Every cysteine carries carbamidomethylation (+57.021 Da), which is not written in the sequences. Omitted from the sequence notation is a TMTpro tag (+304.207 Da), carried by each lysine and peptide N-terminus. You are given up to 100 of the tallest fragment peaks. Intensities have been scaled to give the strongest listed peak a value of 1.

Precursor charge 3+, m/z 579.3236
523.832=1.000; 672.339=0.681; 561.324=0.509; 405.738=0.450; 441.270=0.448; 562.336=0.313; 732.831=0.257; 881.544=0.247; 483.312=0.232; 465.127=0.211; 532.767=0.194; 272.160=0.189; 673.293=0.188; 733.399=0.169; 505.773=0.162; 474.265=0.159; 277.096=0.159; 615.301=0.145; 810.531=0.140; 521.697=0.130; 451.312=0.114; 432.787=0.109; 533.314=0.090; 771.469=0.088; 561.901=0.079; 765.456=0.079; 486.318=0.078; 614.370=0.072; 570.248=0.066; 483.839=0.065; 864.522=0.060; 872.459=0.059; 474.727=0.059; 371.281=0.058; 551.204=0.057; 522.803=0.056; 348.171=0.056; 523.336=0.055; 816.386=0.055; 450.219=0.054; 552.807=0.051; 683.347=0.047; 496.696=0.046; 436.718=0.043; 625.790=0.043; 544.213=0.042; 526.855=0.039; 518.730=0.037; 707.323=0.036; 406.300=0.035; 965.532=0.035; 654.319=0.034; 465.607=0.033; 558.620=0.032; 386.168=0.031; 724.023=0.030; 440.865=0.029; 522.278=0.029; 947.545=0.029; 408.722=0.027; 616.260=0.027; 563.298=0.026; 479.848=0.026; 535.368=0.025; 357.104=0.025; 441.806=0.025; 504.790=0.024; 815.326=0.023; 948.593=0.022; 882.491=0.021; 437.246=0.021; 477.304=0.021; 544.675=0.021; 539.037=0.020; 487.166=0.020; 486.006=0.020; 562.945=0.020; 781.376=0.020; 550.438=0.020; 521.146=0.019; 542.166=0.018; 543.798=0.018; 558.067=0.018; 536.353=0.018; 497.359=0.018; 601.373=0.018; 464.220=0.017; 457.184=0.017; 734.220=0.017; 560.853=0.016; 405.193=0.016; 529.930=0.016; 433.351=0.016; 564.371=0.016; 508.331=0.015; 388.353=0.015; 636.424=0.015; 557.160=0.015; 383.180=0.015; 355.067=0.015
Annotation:
y6: 672.339
y5: 615.301
b4: 765.456
b5: 864.522
y8: 872.459
y8^2: 436.718
b6: 965.532
y6-18: 654.319
b6-18: 947.545
b3: 636.424
Leading candidate: LAFEVTVGEDVPR
Estimated probability: 0.45
Neutral mass: 1734.949 Da

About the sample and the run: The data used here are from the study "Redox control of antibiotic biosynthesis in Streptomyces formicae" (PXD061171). Taxon: Streptomyces formicae. Sample details: material: whole-cell biomass; medium: SFM agar; time: 5 days growth. Enzymatic digestion was performed using trypsin. Peptides were fragmented with CID and the spectra were recorded on Orbitrap Eclipse.